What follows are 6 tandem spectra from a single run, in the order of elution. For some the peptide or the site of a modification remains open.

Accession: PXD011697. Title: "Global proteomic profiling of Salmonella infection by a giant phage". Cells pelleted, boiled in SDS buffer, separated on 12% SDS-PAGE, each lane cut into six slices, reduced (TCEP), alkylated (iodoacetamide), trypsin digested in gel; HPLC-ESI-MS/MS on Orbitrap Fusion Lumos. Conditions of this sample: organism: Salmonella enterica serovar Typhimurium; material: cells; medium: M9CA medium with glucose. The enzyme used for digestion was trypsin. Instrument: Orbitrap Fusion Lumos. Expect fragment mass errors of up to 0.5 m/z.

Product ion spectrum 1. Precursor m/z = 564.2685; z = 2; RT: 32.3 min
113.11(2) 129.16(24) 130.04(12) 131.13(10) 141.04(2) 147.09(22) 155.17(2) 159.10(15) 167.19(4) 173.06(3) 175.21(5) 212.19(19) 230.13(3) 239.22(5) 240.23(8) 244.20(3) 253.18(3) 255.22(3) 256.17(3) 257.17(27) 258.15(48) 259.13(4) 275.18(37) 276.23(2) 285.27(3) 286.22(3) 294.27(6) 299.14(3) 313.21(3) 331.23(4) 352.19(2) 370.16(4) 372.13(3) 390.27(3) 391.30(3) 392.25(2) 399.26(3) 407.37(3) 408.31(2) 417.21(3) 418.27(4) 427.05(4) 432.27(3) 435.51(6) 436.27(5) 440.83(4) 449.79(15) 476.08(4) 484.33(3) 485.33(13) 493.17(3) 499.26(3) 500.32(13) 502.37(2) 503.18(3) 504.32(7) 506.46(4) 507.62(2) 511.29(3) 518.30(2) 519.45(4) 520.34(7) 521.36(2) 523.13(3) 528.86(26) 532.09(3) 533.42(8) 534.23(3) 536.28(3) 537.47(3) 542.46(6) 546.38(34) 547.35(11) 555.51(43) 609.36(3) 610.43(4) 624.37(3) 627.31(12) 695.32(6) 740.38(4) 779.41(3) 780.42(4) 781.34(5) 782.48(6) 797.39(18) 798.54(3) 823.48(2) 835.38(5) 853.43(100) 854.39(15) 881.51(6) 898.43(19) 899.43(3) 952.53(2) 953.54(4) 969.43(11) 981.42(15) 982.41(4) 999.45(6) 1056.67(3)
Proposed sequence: ASATGLGGTDQK plus a sodium ion in place of a proton (+21.982 Da), site not determined
Probability: 90%
Runners-up: nothing close
Measured neutral mass: 1126.522 Da
Assigned peaks: 129.16 (y1-H2O+), 141.04 (b2-H2O+), 147.09 (y1+), 159.10 (b2+), 212.19 (b3-H2O+), 230.13 (b3+), 257.17 (y2-H2O+), 258.15 (y2-NH3+), 275.18 (y2+), 313.21 (b4-H2O+), 331.23 (b4+), 370.16 (b5-H2O+), 449.79 (y9++), 485.33 (y10++), 528.86 (y11++), 555.51 (p-H2O++), 609.36 (y6-H2O+), 627.31 (y6+), 740.38 (y7+), 779.41 (y8-H2O+), 797.39 (y8+), 798.54 (y8+ M+1), 835.38 (b10-H2O+), 853.43 (b10+), 854.39 (b10+ M+1), 898.43 (y9+), 899.43 (y9+ M+1), 969.43 (y10+), 981.42 (b11+), 982.41 (b11+ M+1)

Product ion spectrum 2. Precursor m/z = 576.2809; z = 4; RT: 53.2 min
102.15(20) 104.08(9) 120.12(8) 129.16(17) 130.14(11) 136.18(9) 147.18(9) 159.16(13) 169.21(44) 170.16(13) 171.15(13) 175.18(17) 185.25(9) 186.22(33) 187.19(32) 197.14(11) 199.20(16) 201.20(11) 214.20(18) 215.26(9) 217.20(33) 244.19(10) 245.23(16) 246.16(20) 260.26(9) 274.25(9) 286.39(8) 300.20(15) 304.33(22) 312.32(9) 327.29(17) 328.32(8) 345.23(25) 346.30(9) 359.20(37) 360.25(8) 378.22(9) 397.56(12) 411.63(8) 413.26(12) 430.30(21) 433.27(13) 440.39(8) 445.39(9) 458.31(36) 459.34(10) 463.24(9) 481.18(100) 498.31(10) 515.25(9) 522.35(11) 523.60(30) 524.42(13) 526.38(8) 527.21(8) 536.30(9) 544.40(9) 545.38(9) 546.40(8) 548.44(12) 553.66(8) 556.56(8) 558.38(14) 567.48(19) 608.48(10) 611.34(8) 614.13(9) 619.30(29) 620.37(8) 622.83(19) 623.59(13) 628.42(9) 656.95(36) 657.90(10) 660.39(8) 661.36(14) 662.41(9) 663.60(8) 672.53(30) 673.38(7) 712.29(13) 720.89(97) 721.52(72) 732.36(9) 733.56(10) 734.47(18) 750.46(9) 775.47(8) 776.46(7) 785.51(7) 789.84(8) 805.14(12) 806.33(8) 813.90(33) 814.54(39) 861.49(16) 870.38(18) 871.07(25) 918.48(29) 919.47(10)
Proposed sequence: IMNVLGEPVDMK[Carbamidomethyl]GEIGEEER
Probability: 40%
Runners-up: IMNVLGE[Carbamidomethyl]PVDMKGEIGEEER (10%); IMNVLGEPVDM[Carbamidomethyl]KGEIGEEER (10%); IMNVLGEPVD[Carbamidomethyl]MKGEIGEEER (5%)
These differ only in where the modification sits.
Measured neutral mass: 2301.094 Da
Assigned peaks, assuming the first: 104.08 (imm M), 175.18 (y1+), 217.20 (a2+), 245.23 (b2+), 304.33 (y2+), 359.20 (b3+), 360.25 (b3+ M+1), 433.27 (y3+), 440.39 (b4-H2O+), 458.31 (b4+), 459.34 (b4+ M+1), 611.34 (b6-NH3+), 619.30 (y5+), 620.37 (y5+ M+1), 628.42 (b6+), 721.52 (b13++), 732.36 (y6+), 861.49 (y7+), 871.07 (b16++), 918.48 (y8+), 919.47 (y8+ M+1)

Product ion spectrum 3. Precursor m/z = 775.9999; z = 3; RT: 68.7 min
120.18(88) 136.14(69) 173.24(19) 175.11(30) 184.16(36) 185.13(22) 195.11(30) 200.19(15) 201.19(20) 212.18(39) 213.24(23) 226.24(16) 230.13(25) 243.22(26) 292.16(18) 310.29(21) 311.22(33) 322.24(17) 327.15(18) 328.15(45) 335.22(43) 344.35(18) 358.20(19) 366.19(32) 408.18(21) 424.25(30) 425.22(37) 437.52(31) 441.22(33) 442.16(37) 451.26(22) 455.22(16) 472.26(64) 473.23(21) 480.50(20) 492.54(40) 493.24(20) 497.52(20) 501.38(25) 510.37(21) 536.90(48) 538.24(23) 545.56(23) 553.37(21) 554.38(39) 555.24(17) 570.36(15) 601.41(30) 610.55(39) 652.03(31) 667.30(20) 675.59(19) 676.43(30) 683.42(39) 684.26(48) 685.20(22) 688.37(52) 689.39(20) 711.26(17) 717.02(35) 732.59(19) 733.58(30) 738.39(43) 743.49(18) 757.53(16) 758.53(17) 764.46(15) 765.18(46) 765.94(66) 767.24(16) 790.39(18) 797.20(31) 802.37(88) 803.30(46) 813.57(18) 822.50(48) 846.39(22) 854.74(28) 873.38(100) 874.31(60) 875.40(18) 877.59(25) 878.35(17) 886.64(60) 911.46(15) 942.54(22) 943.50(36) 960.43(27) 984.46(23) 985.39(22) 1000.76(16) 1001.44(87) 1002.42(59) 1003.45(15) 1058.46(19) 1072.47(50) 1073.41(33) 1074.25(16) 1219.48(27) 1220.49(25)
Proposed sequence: NPN[Deamidated]DIELYM[Oxidation]FAQANSEHC[Carbamidomethyl]R
Probability: 45%
Runners-up: N[Deamidated]PNDIELYM[Oxidation]FAQANSEHC[Carbamidomethyl]R (45%); NPNDIELYM[Oxidation]FAQAN[Deamidated]SEHC[Carbamidomethyl]R (5%)
These differ only in where the modification sits.
Measured neutral mass: 2324.978 Da
Assigned peaks, assuming the first: 120.18 (imm F), 136.14 (imm Y), 175.11 (y1+), 184.16 (a2+), 195.11 (b2-NH3+), 212.18 (b2+), 327.15 (b3+), 335.22 (y2+), 425.22 (b4-NH3+), 442.16 (b4+), 455.22 (y3-NH3+), 472.26 (y3+), 473.23 (y3+ M+1), 501.38 (y8++), 536.90 (y9++), 538.24 (b5-NH3+), 554.38 (b9++), 601.41 (y4+), 610.55 (y10++), 667.30 (b6-NH3+ or y16+++), 684.26 (b6+ or y11++), 688.37 (y5+), 689.39 (y5+ M+1), 765.18 (y12++), 802.37 (y6+), 803.30 (y6+ M+1), 873.38 (y7+), 874.31 (y7+ M+1), 886.64 (y14++), 960.43 (b8+), 984.46 (y8-NH3+), 1000.76 (y16++), 1001.44 (y8+), 1002.42 (y8+ M+1), 1072.47 (y9+), 1073.41 (y9+ M+1), 1219.48 (y10+), 1220.49 (y10+ M+1)

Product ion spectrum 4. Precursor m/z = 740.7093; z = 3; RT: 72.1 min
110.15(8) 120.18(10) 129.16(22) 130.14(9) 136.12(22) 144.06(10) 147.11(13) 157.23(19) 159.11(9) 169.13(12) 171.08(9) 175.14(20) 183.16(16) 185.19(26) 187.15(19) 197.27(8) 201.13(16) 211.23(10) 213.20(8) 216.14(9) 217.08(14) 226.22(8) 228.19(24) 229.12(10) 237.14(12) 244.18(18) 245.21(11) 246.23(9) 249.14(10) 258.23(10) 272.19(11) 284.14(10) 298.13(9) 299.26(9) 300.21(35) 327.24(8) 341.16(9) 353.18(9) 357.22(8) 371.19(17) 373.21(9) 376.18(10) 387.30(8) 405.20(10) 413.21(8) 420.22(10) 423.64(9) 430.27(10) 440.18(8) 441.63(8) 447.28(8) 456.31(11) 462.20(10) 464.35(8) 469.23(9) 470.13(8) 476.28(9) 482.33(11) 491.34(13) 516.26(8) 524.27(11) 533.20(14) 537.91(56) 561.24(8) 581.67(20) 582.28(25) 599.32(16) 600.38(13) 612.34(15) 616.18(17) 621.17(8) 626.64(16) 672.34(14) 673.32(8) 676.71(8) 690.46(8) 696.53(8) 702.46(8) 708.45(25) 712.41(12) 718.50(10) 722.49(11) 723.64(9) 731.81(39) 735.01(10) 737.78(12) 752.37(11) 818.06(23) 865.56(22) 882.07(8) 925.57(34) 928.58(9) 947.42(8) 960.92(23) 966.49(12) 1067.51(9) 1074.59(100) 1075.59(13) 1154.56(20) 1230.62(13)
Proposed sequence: ADLASQC[Carbamidomethyl]MLGVPSYDRPLVK
Probability: 99%
Runners-up: nothing close
Chemical formula: C96H158N26O30S2 | Precursor error: -0.8 ppm | Share of listed intensity explained: 37% | Bonds covered: 12 of 19 | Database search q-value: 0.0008 | Measured neutral mass: 2219.106 Da
Assigned peaks: 129.16 (y1-H2O+), 136.12 (imm Y), 147.11 (y1+), 159.11 (a2+), 169.13 (b2-H2O+), 187.15 (b2+), 272.19 (a3+), 300.21 (b3+), 353.18 (b4-H2O+), 371.19 (b4+), 440.18 (b5-H2O+), 456.31 (y4+), 524.27 (b10++), 537.91 (y9++), 612.34 (y5+), 616.18 (y11++), 672.34 (y12++), 735.01 (p-H2O+++), 818.06 (y14++), 882.07 (y15++), 925.57 (y16++), 960.92 (y17++), 1074.59 (y9+), 1075.59 (y9+ M+1), 1230.62 (y11+)

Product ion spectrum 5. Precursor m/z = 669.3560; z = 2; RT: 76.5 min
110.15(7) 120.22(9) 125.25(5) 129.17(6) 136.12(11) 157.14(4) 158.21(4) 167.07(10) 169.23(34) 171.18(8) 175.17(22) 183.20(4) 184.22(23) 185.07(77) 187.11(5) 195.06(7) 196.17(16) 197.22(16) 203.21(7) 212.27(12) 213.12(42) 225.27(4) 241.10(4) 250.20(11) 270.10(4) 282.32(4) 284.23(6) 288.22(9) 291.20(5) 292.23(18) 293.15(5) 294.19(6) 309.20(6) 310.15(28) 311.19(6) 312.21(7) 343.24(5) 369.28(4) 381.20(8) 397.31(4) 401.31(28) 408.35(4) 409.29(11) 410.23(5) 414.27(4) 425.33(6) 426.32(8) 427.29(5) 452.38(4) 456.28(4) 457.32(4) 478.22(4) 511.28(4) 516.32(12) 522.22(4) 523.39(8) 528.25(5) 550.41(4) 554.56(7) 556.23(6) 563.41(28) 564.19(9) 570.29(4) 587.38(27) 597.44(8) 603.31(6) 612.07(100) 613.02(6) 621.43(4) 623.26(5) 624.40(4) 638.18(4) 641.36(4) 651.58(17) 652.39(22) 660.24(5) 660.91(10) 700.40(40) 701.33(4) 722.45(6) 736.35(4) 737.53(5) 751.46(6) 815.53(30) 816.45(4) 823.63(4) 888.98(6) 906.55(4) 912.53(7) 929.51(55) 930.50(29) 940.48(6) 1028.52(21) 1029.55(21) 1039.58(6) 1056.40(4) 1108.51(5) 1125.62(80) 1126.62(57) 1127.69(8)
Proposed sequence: N[Deamidated]PPVNDLADIIR
Probability: 90%
Runners-up: nothing close
Chemical formula: C58H96N16O20 | Precursor error: -0.9 ppm | Share of listed intensity explained: 61% | Bonds covered: 11 of 11 | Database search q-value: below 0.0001 | Measured neutral mass: 1336.697 Da
Assigned peaks: 157.14 (y1-H2O+), 175.17 (y1+), 185.07 (a2+), 195.06 (b2-H2O+), 196.17 (b2-NH3+), 213.12 (b2+), 288.22 (y2+), 292.23 (b3-H2O+), 310.15 (b3+), 381.20 (a4+), 401.31 (y3+), 409.29 (b4+), 516.32 (y4+), 523.39 (b5+), 563.41 (y10++), 570.29 (y5-NH3+), 587.38 (y5+), 612.07 (y11++), 700.40 (y6+), 701.33 (y6+ M+1), 751.46 (b7+), 815.53 (y7+), 816.45 (y7+ M+1), 912.53 (y8-NH3+), 929.51 (y8+), 930.50 (y8+ M+1), 1028.52 (y9+), 1125.62 (y10+), 1126.62 (y10+ M+1)

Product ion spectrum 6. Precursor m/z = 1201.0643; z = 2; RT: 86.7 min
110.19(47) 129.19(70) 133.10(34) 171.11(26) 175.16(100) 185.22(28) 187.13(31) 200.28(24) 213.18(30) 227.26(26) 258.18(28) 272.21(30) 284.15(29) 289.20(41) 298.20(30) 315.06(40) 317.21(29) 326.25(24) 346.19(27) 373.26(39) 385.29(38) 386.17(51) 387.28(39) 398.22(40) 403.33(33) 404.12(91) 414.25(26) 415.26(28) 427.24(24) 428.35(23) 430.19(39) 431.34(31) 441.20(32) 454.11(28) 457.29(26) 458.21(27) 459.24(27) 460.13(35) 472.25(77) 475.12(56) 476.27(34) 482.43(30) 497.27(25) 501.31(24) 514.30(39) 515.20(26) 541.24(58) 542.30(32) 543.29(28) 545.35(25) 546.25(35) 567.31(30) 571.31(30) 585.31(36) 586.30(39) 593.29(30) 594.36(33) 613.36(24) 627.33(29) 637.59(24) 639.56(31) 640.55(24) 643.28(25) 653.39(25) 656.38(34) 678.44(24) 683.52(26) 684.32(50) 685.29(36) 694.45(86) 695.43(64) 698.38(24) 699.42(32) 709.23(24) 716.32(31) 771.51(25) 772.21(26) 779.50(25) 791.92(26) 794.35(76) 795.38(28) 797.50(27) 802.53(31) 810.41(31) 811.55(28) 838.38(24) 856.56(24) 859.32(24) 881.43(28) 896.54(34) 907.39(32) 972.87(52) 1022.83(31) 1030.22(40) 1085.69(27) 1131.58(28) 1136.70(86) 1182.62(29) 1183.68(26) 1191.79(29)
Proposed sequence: C[Carbamidomethyl]QDAAQQGYANATELADYLVAK with an M+1 precursor
Probability: 98%
Runners-up: nothing close
Chemical formula: C102H158N28O37S | Share of listed intensity explained: 15% | Bonds covered: 9 of 21 | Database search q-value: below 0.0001 | Measured neutral mass: 2400.114 Da (M+1 peak)
Assigned peaks: 133.10 (a1+), 289.20 (b2+), 317.21 (y3+), 386.17 (b3-H2O+), 404.12 (b3+), 430.19 (y4+), 458.21 (b4-NH3+), 475.12 (b4+), 546.25 (b5+), 593.29 (y5+), 771.51 (y14++), 779.50 (y7+), 859.32 (b8+), 1191.79 (p-H2O++)